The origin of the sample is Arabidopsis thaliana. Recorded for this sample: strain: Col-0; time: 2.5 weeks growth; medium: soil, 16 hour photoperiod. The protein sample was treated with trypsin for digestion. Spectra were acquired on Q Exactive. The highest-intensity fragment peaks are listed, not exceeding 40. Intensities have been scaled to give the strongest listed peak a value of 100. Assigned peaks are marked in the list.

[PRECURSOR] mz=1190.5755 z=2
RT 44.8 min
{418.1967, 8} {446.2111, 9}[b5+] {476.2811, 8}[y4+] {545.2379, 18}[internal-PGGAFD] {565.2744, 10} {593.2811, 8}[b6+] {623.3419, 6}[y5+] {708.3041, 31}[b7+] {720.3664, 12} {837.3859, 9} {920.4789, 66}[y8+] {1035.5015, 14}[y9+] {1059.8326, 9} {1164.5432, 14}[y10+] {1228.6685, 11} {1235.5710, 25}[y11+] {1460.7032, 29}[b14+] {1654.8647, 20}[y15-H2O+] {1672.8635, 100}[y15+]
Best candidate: YPGGAFDPLNLAEDPEAFSELK 0.90
Backbone bonds with an ion: 9 of 21 | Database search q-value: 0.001 | Neutral mass: 2379.136 Da | Cleavage: one end was not made by the enzyme